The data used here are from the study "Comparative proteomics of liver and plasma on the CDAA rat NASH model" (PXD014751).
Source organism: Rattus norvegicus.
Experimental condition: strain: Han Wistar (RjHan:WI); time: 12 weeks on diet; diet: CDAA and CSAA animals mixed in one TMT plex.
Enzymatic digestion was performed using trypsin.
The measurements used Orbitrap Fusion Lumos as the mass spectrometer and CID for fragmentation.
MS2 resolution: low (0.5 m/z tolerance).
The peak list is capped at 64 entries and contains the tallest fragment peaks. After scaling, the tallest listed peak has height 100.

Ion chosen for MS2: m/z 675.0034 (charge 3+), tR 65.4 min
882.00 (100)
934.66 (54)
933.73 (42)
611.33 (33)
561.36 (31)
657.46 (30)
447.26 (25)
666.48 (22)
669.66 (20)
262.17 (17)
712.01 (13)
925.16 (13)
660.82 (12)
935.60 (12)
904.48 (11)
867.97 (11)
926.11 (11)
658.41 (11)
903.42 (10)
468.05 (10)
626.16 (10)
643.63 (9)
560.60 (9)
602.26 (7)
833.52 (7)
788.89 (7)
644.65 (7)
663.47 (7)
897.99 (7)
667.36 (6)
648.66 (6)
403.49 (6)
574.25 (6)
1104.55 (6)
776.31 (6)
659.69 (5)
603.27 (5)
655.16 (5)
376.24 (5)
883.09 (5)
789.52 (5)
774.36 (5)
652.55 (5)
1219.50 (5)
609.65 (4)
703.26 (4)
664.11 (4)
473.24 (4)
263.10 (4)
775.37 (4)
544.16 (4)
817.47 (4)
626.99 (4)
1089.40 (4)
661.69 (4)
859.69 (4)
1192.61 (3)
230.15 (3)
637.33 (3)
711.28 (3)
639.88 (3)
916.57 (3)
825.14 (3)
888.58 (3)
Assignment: (tmt)-ENETAEGEEK(tmt)GESR (0.99)
PTMs: a TMT 6/10/11-plex tag on the N-terminus and a TMT 6/10/11-plex tag on K10 | Explained intensity: 24% | Cleavages seen: 8 of 13 | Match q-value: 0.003 | Peptide ends: one end was not made by the enzyme
Annotation: {"262.17": "y2", "934.66": "y6", "468.05": "y6^2", "560.60": "y8^2", "660.82": "y10^2", "711.28": "y11^2", "473.24": "b2", "602.26": "b3", "703.26": "b4", "774.36": "b5", "903.42": "b6", "1089.40": "b8", "925.16": "b13^2", "574.25": "a3", "935.60": "y6 13C"}